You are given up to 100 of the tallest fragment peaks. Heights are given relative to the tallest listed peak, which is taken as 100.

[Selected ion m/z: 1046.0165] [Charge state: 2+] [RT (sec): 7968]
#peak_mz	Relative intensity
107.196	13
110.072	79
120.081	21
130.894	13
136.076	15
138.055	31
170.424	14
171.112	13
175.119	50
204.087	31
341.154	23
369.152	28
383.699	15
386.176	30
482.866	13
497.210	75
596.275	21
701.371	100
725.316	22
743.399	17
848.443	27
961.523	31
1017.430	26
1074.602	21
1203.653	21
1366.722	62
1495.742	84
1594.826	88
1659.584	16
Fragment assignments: [(701.371, "y6"), (1594.826, "y13"), (1495.742, "y12"), (110.072, "imm(H)"), (497.210, "b5"), (1366.722, "y11"), (175.119, "y1"), (961.523, "y8"), (369.152, "b4"), (848.443, "y7"), (1017.430, "b9"), (341.154, "a4"), (725.316, "b7"), (120.081, "imm(F)"), (596.275, "b6"), (1203.653, "y10"), (1074.602, "y9"), (136.076, "imm(Y)")]
Suggested sequence: GSSHQVEYEILFPGC[Carbamidomethyl]VLR (very high, 99%)
Neutral mass: 2090.018 Da | Residues whose order the peaks leave open: G1-H4, P13-L17

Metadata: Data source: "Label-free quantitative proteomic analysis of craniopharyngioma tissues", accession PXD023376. Sample source (organism): Homo sapiens. The peptides come from proteins digested with trypsin. Instrument: Q Exactive Plus, HCD.